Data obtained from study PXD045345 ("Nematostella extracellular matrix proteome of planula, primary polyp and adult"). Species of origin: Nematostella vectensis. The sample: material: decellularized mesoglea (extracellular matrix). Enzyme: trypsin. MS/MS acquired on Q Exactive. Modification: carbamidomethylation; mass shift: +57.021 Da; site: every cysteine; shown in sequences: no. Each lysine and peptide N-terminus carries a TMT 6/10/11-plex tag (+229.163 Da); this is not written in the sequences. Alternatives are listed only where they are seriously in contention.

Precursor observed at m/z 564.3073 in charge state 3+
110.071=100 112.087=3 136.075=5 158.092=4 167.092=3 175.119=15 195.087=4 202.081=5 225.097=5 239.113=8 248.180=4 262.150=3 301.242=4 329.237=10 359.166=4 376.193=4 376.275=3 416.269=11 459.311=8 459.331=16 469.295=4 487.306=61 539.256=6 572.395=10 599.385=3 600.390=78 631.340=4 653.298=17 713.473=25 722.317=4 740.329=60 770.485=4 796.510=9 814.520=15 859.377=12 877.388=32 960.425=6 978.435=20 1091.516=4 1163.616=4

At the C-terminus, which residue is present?
Arginine (R).

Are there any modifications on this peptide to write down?
Modifications to report: none.

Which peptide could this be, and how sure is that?
VSAIITHSNYNSR [99%]

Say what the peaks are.
  110.071 immonium H
  112.087 immonium R-NH3
  136.075 immonium Y
  158.092 y1-NH3
  175.119 y1
  202.081 internal SN
  225.097 internal HS
  239.113 internal TH
  262.150 y2
  301.242 a1
  329.237 b1
  359.166 y3-NH3
  376.193 y3
  416.269 b2
  459.311 a3
  469.295 b3-H2O
  487.306 b3
  539.256 y4
  572.395 a4
  600.390 b4
  653.298 y5
  713.473 b5
  722.317 y6-H2O
  740.329 y6
  796.510 b6-H2O
  814.520 b6
  859.377 y7-H2O
  877.388 y7
  960.425 y8-H2O
  978.435 y8
  1091.516 y9